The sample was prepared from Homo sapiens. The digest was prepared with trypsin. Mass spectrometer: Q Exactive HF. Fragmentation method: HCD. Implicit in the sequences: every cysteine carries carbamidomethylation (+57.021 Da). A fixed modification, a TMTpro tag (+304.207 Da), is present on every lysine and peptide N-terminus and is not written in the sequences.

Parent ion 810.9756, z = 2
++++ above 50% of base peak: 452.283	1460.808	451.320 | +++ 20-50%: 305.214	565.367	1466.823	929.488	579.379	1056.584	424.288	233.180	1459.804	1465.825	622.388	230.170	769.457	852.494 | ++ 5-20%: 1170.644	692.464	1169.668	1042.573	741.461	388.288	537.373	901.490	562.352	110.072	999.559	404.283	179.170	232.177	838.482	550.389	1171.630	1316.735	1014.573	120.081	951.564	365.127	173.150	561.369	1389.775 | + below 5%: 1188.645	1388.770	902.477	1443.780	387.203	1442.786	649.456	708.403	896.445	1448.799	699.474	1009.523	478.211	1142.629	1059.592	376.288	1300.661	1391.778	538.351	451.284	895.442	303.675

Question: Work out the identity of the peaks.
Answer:
m/z 451.320: y_1 +K
m/z 579.379: y_2 +Q
m/z 692.464: y_3 +I
m/z 852.494: y_4 +C
m/z 999.559: y_5 +F
m/z 1056.584: y_6 +G
m/z 1169.668: y_7 +I
m/z 452.283: b_1 +F
m/z 565.367: b_2 +I
m/z 622.388: b_3 +G
m/z 769.457: b_4 +F
m/z 929.488: b_5 +C
m/z 1042.573: b_6 +I
m/z 561.369: y_2-H2O
m/z 562.352: y_2-NH3
m/z 424.288: a_1
m/z 537.373: a_2
m/z 741.461: a_4
m/z 901.490: a_5
m/z 1014.573: a_6
m/z 365.127: int. GFC
m/z 478.211: int. IGFC
m/z 120.081: F immonium
m/z 305.214: tag ion

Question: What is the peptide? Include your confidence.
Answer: {"FIGFCIQK": 0.99}

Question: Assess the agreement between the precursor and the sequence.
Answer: Calculated m/z: 810.9750; error: +0.7 ppm.

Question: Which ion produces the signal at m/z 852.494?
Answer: The ion observed at m/z 852.494 is y_4. It represents the last 4 residues (CIQK), charge 1+.

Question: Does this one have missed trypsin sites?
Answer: None present.